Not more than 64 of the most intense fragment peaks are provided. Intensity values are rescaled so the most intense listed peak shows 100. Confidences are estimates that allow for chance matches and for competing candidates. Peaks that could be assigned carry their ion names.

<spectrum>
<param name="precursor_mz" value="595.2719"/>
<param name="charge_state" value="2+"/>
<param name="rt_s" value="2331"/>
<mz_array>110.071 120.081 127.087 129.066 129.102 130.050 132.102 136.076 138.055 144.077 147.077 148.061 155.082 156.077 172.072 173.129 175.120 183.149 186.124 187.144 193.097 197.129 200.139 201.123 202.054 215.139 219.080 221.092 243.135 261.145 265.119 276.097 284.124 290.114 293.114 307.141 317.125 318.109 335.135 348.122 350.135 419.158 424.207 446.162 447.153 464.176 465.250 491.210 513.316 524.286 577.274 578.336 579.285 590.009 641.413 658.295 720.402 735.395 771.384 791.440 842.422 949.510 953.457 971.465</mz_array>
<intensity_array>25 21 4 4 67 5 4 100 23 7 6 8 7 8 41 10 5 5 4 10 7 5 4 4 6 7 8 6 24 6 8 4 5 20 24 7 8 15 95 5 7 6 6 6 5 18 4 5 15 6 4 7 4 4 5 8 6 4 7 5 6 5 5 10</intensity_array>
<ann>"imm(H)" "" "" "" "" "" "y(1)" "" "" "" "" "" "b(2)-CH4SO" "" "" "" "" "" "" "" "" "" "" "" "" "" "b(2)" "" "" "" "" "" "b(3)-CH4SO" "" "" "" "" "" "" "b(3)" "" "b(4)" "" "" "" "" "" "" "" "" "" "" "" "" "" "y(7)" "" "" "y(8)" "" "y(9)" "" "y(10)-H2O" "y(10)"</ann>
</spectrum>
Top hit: AM[Oxidation]EAIGHAGTCL (highly likely, 90%)
Explained intensity: 12%
Bond coverage: 5 of 11
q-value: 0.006
Source protein: Proteasome subunit alpha type-4 (PSMA4, P25789)

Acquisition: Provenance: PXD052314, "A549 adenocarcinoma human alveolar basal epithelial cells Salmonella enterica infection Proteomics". Organisms in this study: Escherichia coli and Homo sapiens. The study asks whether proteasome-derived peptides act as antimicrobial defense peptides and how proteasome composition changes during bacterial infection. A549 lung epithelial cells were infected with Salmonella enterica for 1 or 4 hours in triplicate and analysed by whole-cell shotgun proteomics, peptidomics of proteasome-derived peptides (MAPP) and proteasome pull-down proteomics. Which protease was used? None; the peptides were measured undigested. The instrument was Orbitrap Exploris 480, and the fragmentation method was HCD.